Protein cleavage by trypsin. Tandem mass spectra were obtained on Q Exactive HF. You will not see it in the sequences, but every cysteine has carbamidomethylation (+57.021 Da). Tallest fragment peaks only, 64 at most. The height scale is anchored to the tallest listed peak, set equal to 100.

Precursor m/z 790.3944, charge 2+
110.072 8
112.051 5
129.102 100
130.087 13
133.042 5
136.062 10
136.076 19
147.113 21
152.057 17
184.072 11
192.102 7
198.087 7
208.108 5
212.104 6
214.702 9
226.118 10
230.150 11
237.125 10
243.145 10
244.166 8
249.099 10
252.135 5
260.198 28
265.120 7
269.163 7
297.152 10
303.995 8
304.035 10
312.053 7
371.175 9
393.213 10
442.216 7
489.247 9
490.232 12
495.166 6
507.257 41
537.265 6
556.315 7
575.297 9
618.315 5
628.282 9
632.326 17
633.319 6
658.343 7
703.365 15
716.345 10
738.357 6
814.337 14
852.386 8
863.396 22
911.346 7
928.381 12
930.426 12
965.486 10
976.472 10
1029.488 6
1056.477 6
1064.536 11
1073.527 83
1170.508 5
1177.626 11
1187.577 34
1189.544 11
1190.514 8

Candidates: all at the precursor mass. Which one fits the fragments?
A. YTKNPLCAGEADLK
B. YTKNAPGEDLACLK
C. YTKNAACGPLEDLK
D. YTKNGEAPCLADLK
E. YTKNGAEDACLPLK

YTKNPLCAGEADLK, choice A. For the b and y ions, the match counts are 14 for A, 9 for B, 9 for C, 9 for D and 9 for E.

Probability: 99%
Matched peaks: 129.102 [y1-H2O], 1073.527 [y10], 507.257 [b4], 1187.577 [y11], 260.198 [y2], 863.396 [y8], 147.113 [y1], 136.076 [Y immonium], 632.326 [y6], 703.365 [y7], 130.087 [y1-NH3], 490.232 [b4-NH3], 230.150 [internal-TK], 237.125 [a2], 243.145 [internal-KN], 393.213 [b3], 976.472 [y9], 489.247 [b4-H2O], 371.175 [internal-PLC], 575.297 [y5], 265.120 [b2], 658.343 [y12++], 442.216 [internal-PLCA], 212.104 [internal-NP], 537.265 [y10++], 133.042 [C(cam) immonium]